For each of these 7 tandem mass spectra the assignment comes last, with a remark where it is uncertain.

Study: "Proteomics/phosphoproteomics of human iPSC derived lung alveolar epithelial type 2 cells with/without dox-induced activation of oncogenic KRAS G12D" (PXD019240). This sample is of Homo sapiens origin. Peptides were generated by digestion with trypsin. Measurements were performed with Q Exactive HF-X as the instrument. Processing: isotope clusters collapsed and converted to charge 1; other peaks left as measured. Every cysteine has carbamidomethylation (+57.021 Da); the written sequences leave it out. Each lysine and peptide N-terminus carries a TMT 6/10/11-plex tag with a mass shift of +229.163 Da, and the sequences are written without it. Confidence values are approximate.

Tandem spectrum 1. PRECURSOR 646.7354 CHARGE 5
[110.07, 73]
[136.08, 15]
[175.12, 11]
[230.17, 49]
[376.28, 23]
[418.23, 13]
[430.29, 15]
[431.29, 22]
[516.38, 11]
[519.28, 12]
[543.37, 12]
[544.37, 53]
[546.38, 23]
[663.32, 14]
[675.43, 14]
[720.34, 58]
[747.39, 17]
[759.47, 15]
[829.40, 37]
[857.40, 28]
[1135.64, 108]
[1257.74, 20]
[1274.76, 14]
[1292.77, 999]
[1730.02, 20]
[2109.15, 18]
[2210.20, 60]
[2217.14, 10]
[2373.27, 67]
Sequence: MMNGGHYTYSENRVEKDGLILTSR
Posterior probability: 90%
PTMs: only the fixed ones
Monoisotopic mass: 3228.6425 Da
Protein match: Parkinson disease protein 7 (PARK7, Q99497)
Residues: 133-156
Residues whose order the peaks leave open: M1-G4, Y9-E11, N12-D17, G18-S23
Fragment assignments:
[110.07, 73] (immonium H)
[136.08, 15] (immonium Y)
[175.12, 11] (y1)
[230.17, 49] (intact tag)
[376.28, 23] (?)
[418.23, 13] (?)
[430.29, 15] (?)
[431.29, 22] (?)
[516.38, 11] (?)
[519.28, 12] (?)
[543.37, 12] (?)
[544.37, 53] (?)
[546.38, 23] (?)
[663.32, 14] (b4)
[675.43, 14] (?)
[720.34, 58] (b5)
[747.39, 17] (?)
[759.47, 15] (y7)
[829.40, 37] (a6)
[857.40, 28] (b6)
[1135.64, 108] (?)
[1257.74, 20] (?)
[1274.76, 14] (?)
[1292.77, 999] (?)
[1730.02, 20] (y13)
[2109.15, 18] (y16)
[2210.20, 60] (y17)
[2217.14, 10] (?)
[2373.27, 67] (y18)

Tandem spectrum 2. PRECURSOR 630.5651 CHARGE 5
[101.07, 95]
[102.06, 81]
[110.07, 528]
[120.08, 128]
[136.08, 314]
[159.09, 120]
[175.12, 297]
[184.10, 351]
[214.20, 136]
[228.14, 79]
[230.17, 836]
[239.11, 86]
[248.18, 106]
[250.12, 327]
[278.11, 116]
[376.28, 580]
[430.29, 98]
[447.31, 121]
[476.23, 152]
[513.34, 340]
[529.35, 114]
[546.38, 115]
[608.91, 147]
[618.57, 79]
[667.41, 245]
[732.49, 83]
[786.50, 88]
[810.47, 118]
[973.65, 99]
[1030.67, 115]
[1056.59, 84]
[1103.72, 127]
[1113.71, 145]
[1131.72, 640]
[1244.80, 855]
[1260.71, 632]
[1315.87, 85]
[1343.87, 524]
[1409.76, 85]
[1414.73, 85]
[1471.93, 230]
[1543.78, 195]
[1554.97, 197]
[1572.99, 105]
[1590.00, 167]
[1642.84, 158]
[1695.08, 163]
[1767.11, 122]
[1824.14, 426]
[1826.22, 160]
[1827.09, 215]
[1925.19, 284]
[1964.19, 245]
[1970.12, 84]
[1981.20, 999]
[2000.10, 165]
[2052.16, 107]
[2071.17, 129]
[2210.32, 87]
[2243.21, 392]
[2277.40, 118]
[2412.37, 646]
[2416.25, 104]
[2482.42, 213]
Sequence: AYFETEKKHFTILDAPGHK
Posterior probability: 60%
Other candidates: anything else (40%)
Fragment assignments:
[101.07, 95] (?)
[102.06, 81] (immonium E)
[110.07, 528] (immonium H)
[120.08, 128] (immonium F)
[136.08, 314] (immonium Y)
[159.09, 120] (?)
[175.12, 297] (?)
[184.10, 351] (?)
[214.20, 136] (?)
[228.14, 79] (?)
[230.17, 836] (intact tag)
[239.11, 86] (?)
[248.18, 106] (?)
[250.12, 327] (?)
[278.11, 116] (?)
[376.28, 580] (y1)
[430.29, 98] (?)
[447.31, 121] (?)
[476.23, 152] (?)
[513.34, 340] (y2)
[529.35, 114] (?)
[546.38, 115] (?)
[608.91, 147] (?)
[618.57, 79] (?)
[667.41, 245] (y4)
[732.49, 83] (?)
[786.50, 88] (?)
[810.47, 118] (?)
[973.65, 99] (?)
[1030.67, 115] (?)
[1056.59, 84] (?)
[1103.72, 127] (?)
[1113.71, 145] (?)
[1131.72, 640] (?)
[1244.80, 855] (?)
[1260.71, 632] (y16-H2O^2+)
[1315.87, 85] (?)
[1343.87, 524] (?)
[1409.76, 85] (?)
[1414.73, 85] (?)
[1471.93, 230] (?)
[1543.78, 195] (?)
[1554.97, 197] (?)
[1572.99, 105] (?)
[1590.00, 167] (?)
[1642.84, 158] (?)
[1695.08, 163] (?)
[1767.11, 122] (?)
[1824.14, 426] (?)
[1826.22, 160] (?)
[1827.09, 215] (?)
[1925.19, 284] (?)
[1964.19, 245] (?)
[1970.12, 84] (?)
[1981.20, 999] (?)
[2000.10, 165] (?)
[2052.16, 107] (b11-H2O)
[2071.17, 129] (?)
[2210.32, 87] (?)
[2243.21, 392] (?)
[2277.40, 118] (?)
[2412.37, 646] (?)
[2416.25, 104] (?)
[2482.42, 213] (b15)

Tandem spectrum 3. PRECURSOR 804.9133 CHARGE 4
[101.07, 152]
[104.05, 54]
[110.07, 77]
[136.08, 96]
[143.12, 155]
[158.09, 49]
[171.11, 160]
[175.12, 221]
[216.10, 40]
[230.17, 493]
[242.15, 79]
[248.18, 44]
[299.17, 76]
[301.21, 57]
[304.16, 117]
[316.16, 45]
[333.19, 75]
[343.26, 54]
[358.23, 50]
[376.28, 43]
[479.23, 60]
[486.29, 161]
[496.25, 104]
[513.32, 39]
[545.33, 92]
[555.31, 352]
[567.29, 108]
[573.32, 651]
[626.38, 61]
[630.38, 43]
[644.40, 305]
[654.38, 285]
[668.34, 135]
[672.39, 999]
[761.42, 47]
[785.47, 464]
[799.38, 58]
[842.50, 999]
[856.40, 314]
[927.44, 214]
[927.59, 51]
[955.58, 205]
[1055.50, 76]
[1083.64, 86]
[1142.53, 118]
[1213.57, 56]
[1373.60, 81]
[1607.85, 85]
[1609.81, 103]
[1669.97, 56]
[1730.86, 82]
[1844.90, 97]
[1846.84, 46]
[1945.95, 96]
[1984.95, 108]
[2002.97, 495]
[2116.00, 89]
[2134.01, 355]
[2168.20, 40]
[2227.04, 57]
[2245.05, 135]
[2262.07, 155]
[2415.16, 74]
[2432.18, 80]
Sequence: AGQSVIGLQMGTNKCASQAGMTAYGTR
Posterior probability: 99%
PTMs: only the fixed ones
Monoisotopic mass: 3215.6255 Da
Protein match: Calponin-3 (CNN3, Q15417)
Residues: 159-185
Residues whose order the peaks leave open: G25-T26
Fragment assignments:
[101.07, 152] (immonium Q)
[104.05, 54] (immonium M)
[110.07, 77] (?)
[136.08, 96] (immonium Y)
[143.12, 155] (int. IG-CO)
[158.09, 49] (y1-NH3)
[171.11, 160] (int. IG)
[175.12, 221] (y1)
[216.10, 40] (int. QS)
[230.17, 493] (intact tag)
[242.15, 79] (int. LQ)
[248.18, 44] (?)
[299.17, 76] (int. GLQ)
[301.21, 57] (b1)
[304.16, 117] (?)
[316.16, 45] (y3-NH3)
[333.19, 75] (y3)
[343.26, 54] (?)
[358.23, 50] (b2)
[376.28, 43] (?)
[479.23, 60] (y4-NH3)
[486.29, 161] (b3)
[496.25, 104] (y4)
[513.32, 39] (?)
[545.33, 92] (a4)
[555.31, 352] (b4-H2O)
[567.29, 108] (y5)
[573.32, 651] (b4)
[626.38, 61] (?)
[630.38, 43] (int. GTNK)
[644.40, 305] (a5)
[654.38, 285] (b5-H2O)
[668.34, 135] (y6)
[672.39, 999] (b5)
[761.42, 47] (?)
[785.47, 464] (b6)
[799.38, 58] (y7)
[842.50, 999] (b7)
[856.40, 314] (y8)
[927.44, 214] (y9)
[927.59, 51] (a8)
[955.58, 205] (b8)
[1055.50, 76] (y10)
[1083.64, 86] (b9)
[1142.53, 118] (y11)
[1213.57, 56] (y12)
[1373.60, 81] (y13)
[1607.85, 85] (?)
[1609.81, 103] (?)
[1669.97, 56] (?)
[1730.86, 82] (y14)
[1844.90, 97] (y15)
[1846.84, 46] (?)
[1945.95, 96] (y16)
[1984.95, 108] (y17-H2O)
[2002.97, 495] (y17)
[2116.00, 89] (y18-H2O)
[2134.01, 355] (y18)
[2168.20, 40] (?)
[2227.04, 57] (?)
[2245.05, 135] (y19-NH3)
[2262.07, 155] (y19)
[2415.16, 74] (y21-NH3)
[2432.18, 80] (y21)

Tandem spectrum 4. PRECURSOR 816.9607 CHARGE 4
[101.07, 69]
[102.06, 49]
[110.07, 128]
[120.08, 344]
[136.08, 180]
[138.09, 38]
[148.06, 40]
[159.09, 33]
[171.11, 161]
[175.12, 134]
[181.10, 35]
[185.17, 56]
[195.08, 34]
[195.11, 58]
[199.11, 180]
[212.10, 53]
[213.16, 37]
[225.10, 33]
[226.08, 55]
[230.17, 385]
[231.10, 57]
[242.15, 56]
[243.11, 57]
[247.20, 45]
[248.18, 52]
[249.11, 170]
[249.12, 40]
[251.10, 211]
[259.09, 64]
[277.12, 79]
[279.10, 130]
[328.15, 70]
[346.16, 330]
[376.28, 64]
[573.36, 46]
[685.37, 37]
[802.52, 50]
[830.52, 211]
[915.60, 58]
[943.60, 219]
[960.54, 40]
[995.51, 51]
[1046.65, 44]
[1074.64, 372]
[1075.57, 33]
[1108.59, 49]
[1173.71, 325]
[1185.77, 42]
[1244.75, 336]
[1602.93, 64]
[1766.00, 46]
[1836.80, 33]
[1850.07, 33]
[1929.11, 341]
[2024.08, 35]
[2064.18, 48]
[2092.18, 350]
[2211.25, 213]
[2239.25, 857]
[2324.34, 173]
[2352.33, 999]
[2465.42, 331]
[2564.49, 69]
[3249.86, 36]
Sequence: KNEIMVAPDKDYFLIVIQNPTE
Posterior probability: 99%
PTMs: only the fixed ones
Monoisotopic mass: 3263.8084 Da
Protein match: Dynein light chain roadblock-type 1 (DYNLRB1, Q9NP97)
Residues: 75-96
Residues whose order the peaks leave open: K1-E3, P8-D11, I17-N19
Fragment assignments:
[101.07, 69] (immonium Q)
[102.06, 49] (immonium E)
[110.07, 128] (?)
[120.08, 344] (immonium F)
[136.08, 180] (immonium Y)
[138.09, 38] (?)
[148.06, 40] (y1)
[159.09, 33] (?)
[171.11, 161] (int. VA)
[175.12, 134] (?)
[181.10, 35] (int. PT-H2O)
[185.17, 56] (int. IV-CO)
[195.08, 34] (?)
[195.11, 58] (?)
[199.11, 180] (int. PT)
[212.10, 53] (int. NP)
[213.16, 37] (int. IV)
[225.10, 33] (?)
[226.08, 55] (?)
[230.17, 385] (intact tag)
[231.10, 57] (y2-H2O)
[242.15, 56] (int. IQ)
[243.11, 57] (int. QN)
[247.20, 45] (?)
[248.18, 52] (?)
[249.11, 170] (y2)
[249.12, 40] (?)
[251.10, 211] (int. DY-CO)
[259.09, 64] (?)
[277.12, 79] (?)
[279.10, 130] (int. DY)
[328.15, 70] (y3-H2O)
[346.16, 330] (y3)
[376.28, 64] (?)
[573.36, 46] (?)
[685.37, 37] (int. PDKD)
[802.52, 50] (a3)
[830.52, 211] (b3)
[915.60, 58] (a4)
[943.60, 219] (b4)
[960.54, 40] (?)
[995.51, 51] (int. PDKDYF)
[1046.65, 44] (a5)
[1074.64, 372] (b5)
[1075.57, 33] (?)
[1108.59, 49] (?)
[1173.71, 325] (b6)
[1185.77, 42] (?)
[1244.75, 336] (b7)
[1602.93, 64] (?)
[1766.00, 46] (?)
[1836.80, 33] (?)
[1850.07, 33] (?)
[1929.11, 341] (b11)
[2024.08, 35] (?)
[2064.18, 48] (a12)
[2092.18, 350] (b12)
[2211.25, 213] (a13)
[2239.25, 857] (b13)
[2324.34, 173] (a14)
[2352.33, 999] (b14)
[2465.42, 331] (b15)
[2564.49, 69] (b16)
[3249.86, 36] (?)

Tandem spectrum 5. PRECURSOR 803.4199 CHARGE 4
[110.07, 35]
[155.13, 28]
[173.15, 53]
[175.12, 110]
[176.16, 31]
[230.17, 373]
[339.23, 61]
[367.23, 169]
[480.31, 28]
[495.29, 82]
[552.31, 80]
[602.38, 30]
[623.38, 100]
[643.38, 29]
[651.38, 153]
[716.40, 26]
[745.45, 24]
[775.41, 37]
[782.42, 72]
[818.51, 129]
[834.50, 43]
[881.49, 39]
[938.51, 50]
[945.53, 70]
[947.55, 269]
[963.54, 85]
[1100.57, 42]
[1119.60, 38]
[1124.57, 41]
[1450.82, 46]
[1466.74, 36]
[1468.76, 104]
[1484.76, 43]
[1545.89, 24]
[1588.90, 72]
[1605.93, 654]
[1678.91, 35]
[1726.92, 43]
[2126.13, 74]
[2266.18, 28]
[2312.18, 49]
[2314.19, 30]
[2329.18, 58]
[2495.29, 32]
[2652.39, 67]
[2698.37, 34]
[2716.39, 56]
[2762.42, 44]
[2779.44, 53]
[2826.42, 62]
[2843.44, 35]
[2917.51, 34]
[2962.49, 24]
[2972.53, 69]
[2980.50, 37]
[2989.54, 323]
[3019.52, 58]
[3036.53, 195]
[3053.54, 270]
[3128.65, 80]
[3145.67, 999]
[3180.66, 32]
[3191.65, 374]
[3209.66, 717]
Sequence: HQGVMVGM(ox)GQKDSYVGDEAQSKR
Posterior probability: 99%
PTMs: oxidation on M8
Monoisotopic mass: 3209.6530 Da
Residues whose order the peaks leave open: G9-D12, S13-V15, G16-D17, A19-K22
Fragment assignments:
[110.07, 35] (immonium H)
[155.13, 28] (?)
[173.15, 53] (?)
[175.12, 110] (y1)
[176.16, 31] (?)
[230.17, 373] (intact tag)
[339.23, 61] (a1)
[367.23, 169] (b1)
[480.31, 28] (?)
[495.29, 82] (b2)
[552.31, 80] (b3)
[602.38, 30] (y3-NH3)
[623.38, 100] (a4)
[643.38, 29] (?)
[651.38, 153] (b4)
[716.40, 26] (?)
[745.45, 24] (?)
[775.41, 37] (?)
[782.42, 72] (b5)
[818.51, 129] (y5)
[834.50, 43] (?)
[881.49, 39] (b6)
[938.51, 50] (b7)
[945.53, 70] (?)
[947.55, 269] (y6)
[963.54, 85] (?)
[1100.57, 42] (?)
[1119.60, 38] (y8)
[1124.57, 41] (?)
[1450.82, 46] (?)
[1466.74, 36] (?)
[1468.76, 104] (y11)
[1484.76, 43] (?)
[1545.89, 24] (?)
[1588.90, 72] (?)
[1605.93, 654] (?)
[1678.91, 35] (b12-CH4SO)
[1726.92, 43] (?)
[2126.13, 74] (y15)
[2266.18, 28] (y17-CH4SO)
[2312.18, 49] (y17-H2O)
[2314.19, 30] (?)
[2329.18, 58] (b18-CH4SO)
[2495.29, 32] (?)
[2652.39, 67] (y21-CH4SO)
[2698.37, 34] (y21-H2O)
[2716.39, 56] (y21)
[2762.42, 44] (?)
[2779.44, 53] (?)
[2826.42, 62] (y22-H2O)
[2843.44, 35] (?)
[2917.51, 34] (?)
[2962.49, 24] (?)
[2972.53, 69] (?)
[2980.50, 37] (?)
[2989.54, 323] (?)
[3019.52, 58] (b22-NH3)
[3036.53, 195] (b22)
[3053.54, 270] (?)
[3128.65, 80] (?)
[3145.67, 999] (?)
[3180.66, 32] (?)
[3191.65, 374] (?)
[3209.66, 717] (?)

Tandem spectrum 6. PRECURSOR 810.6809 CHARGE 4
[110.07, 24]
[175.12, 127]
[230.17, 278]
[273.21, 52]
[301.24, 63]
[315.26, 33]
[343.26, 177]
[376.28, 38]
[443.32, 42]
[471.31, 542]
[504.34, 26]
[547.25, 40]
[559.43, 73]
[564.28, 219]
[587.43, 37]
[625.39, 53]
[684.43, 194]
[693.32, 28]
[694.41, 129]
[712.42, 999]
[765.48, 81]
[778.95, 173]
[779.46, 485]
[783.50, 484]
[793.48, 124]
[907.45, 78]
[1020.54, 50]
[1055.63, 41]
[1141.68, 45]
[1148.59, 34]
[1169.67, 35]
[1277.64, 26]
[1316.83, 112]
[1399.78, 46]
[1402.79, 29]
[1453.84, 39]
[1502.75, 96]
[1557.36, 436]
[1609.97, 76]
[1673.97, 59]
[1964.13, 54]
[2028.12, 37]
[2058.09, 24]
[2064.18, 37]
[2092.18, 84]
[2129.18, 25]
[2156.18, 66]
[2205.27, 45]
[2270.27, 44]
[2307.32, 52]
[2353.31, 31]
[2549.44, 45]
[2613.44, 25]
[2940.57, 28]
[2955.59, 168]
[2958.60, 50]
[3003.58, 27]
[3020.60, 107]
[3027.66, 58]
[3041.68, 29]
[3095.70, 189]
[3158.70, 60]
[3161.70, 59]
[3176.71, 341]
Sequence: KM(ox)QQENM(ox)KPQEQLTLEPYER
Posterior probability: 90%
PTMs: oxidation on M2 and oxidation on M7
Monoisotopic mass: 3238.6935 Da
Protein match: rRNA 2'-O-methyltransferase fibrillarin (FBL, P22087)
Residues: 285-304
Residues whose order the peaks leave open: M2-K8, P9-Q10, T14-L15, P17-E19
Fragment assignments:
[110.07, 24] (?)
[175.12, 127] (y1)
[230.17, 278] (intact tag)
[273.21, 52] (?)
[301.24, 63] (?)
[315.26, 33] (?)
[343.26, 177] (?)
[376.28, 38] (?)
[443.32, 42] (?)
[471.31, 542] (?)
[504.34, 26] (?)
[547.25, 40] (y4-NH3)
[559.43, 73] (a1)
[564.28, 219] (y4)
[587.43, 37] (b1)
[625.39, 53] (?)
[684.43, 194] (?)
[693.32, 28] (y5)
[694.41, 129] (?)
[712.42, 999] (?)
[765.48, 81] (?)
[778.95, 173] (?)
[779.46, 485] (?)
[783.50, 484] (?)
[793.48, 124] (?)
[907.45, 78] (y7)
[1020.54, 50] (y8)
[1055.63, 41] (b5-CH4SO)
[1141.68, 45] (?)
[1148.59, 34] (y9)
[1169.67, 35] (b6-CH4SO)
[1277.64, 26] (y10)
[1316.83, 112] (?)
[1399.78, 46] (?)
[1402.79, 29] (?)
[1453.84, 39] (?)
[1502.75, 96] (y12)
[1557.36, 436] (?)
[1609.97, 76] (?)
[1673.97, 59] (b8-CH4SO)
[1964.13, 54] (?)
[2028.12, 37] (b11-CH4SO)
[2058.09, 24] (?)
[2064.18, 37] (?)
[2092.18, 84] (?)
[2129.18, 25] (?)
[2156.18, 66] (b12-CH4SO)
[2205.27, 45] (?)
[2270.27, 44] (?)
[2307.32, 52] (?)
[2353.31, 31] (?)
[2549.44, 45] (?)
[2613.44, 25] (?)
[2940.57, 28] (?)
[2955.59, 168] (?)
[2958.60, 50] (?)
[3003.58, 27] (?)
[3020.60, 107] (?)
[3027.66, 58] (?)
[3041.68, 29] (?)
[3095.70, 189] (?)
[3158.70, 60] (?)
[3161.70, 59] (?)
[3176.71, 341] (?)

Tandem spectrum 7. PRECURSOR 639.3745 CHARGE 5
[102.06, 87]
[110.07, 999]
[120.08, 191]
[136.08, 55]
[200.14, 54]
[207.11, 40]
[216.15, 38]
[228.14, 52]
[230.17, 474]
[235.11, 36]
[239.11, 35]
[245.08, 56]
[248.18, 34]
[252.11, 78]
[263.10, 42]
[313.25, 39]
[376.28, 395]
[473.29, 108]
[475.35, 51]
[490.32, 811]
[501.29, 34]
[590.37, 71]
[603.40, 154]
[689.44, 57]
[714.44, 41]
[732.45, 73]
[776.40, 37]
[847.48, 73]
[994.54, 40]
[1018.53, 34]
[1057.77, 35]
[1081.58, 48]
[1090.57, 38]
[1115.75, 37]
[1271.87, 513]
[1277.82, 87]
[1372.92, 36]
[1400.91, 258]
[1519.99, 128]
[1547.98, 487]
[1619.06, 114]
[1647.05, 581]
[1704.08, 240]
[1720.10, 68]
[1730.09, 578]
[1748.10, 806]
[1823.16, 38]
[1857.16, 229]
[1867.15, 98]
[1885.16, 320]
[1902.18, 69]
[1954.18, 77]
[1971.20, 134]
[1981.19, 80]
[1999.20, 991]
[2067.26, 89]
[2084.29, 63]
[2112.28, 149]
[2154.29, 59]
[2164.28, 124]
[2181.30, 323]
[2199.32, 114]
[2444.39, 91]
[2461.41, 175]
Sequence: KIKVDEFVTHNLSFDEINK
Posterior probability: 99%
PTMs: only the fixed ones
Monoisotopic mass: 3191.8366 Da
Protein match: Alcohol dehydrogenase class-3 (ADH5, P11766)
Residues: 339-357
Residues whose order the peaks leave open: K1-K3, V4-D5
Fragment assignments:
[102.06, 87] (immonium E)
[110.07, 999] (immonium H)
[120.08, 191] (immonium F)
[136.08, 55] (?)
[200.14, 54] (int. NL-CO)
[207.11, 40] (int. SF-CO)
[216.15, 38] (?)
[228.14, 52] (int. NL)
[230.17, 474] (intact tag)
[235.11, 36] (int. SF)
[239.11, 35] (int. TH)
[245.08, 56] (int. DE)
[248.18, 34] (?)
[252.11, 78] (int. HN)
[263.10, 42] (int. FD)
[313.25, 39] (?)
[376.28, 395] (y1)
[473.29, 108] (y2-NH3)
[475.35, 51] (?)
[490.32, 811] (y2)
[501.29, 34] (?)
[590.37, 71] (?)
[603.40, 154] (y3)
[689.44, 57] (?)
[714.44, 41] (y4-H2O)
[732.45, 73] (y4)
[776.40, 37] (?)
[847.48, 73] (y5)
[994.54, 40] (y6)
[1018.53, 34] (?)
[1057.77, 35] (b3)
[1081.58, 48] (y7)
[1090.57, 38] (?)
[1115.75, 37] (?)
[1271.87, 513] (b5)
[1277.82, 87] (?)
[1372.92, 36] (a6)
[1400.91, 258] (b6)
[1519.99, 128] (a7)
[1547.98, 487] (b7)
[1619.06, 114] (a8)
[1647.05, 581] (b8)
[1704.08, 240] (?)
[1720.10, 68] (a9)
[1730.09, 578] (b9-H2O)
[1748.10, 806] (b9)
[1823.16, 38] (?)
[1857.16, 229] (a10)
[1867.15, 98] (b10-H2O)
[1885.16, 320] (b10)
[1902.18, 69] (?)
[1954.18, 77] (?)
[1971.20, 134] (a11)
[1981.19, 80] (b11-H2O)
[1999.20, 991] (b11)
[2067.26, 89] (?)
[2084.29, 63] (a12)
[2112.28, 149] (b12)
[2154.29, 59] (?)
[2164.28, 124] (?)
[2181.30, 323] (b13-H2O)
[2199.32, 114] (b13)
[2444.39, 91] (b15-NH3)
[2461.41, 175] (b15)